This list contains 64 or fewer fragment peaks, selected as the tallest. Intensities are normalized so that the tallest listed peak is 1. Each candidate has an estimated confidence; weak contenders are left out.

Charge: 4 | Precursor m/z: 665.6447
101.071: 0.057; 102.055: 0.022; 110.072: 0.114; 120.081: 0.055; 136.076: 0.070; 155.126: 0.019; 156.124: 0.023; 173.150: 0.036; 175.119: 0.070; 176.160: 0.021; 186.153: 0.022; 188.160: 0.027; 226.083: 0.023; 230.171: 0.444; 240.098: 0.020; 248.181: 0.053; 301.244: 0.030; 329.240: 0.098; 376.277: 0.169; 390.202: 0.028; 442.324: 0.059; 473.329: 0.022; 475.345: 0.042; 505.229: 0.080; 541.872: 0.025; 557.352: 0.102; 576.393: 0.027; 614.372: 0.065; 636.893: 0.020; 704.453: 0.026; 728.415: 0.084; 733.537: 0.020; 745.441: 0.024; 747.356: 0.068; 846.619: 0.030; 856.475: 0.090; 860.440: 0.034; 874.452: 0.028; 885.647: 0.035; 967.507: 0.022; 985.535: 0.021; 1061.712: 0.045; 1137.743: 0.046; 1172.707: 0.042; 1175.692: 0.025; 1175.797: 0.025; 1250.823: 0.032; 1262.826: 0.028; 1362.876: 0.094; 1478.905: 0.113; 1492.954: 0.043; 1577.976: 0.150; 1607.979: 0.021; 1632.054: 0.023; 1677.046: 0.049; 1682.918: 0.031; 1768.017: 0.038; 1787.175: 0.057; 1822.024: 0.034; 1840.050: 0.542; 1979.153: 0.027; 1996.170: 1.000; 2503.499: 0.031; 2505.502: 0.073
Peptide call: [TMT6plex]-VLN[Deamidated]GNQQVVDTSLK[TMT6plex]QTVK[TMT6plex]
Est. probability: 0.99
PTMs: a TMT 6/10/11-plex tag on the N-terminus, deamidation on N3, a TMT 6/10/11-plex tag on K14 and a TMT 6/10/11-plex tag on K18 | Elemental formula: C108[13C]12H206N27[15N]3O36 | Calculated monoisotopic mass: 2658.5525 Da | Share of listed intensity explained: 30% | Backbone bonds with an ion: 12 of 17 | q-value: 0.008 | Taxon: Homo sapiens | Order not shown by the fragments: Q7-D10, T11-L13
What each peak is:
  101.07 imm Q
  230.17 cleaved tag
  301.24 a1
  329.24 b1
  376.28 y1
  442.32 b2
  475.35 y2
  557.35 b3
  576.39 y3
  614.37 b4
  704.45 y4
  728.42 b5
  856.48 b6
  967.51 b7-NH3
  1061.71 y5
  1362.88 y8

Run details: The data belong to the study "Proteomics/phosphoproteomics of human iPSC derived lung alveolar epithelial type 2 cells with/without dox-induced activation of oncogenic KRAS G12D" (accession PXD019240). The specimen is from Homo sapiens. Sample conditions: strain: iPSC line with NKX2-1 GFP and SFTPC tdTomato reporters; material: iPSC-derived alveolar epithelial type 2 cells; genotype: doxycycline-inducible KRAS G12D in AAVS1; extract: whole proteome; tmt mix: doxycycline vs vehicle. Enzyme used for proteolysis: trypsin. Spectra were acquired on Q Exactive HF-X. Fragment peaks have been charge-reduced to 1+ wherever their charge could be determined.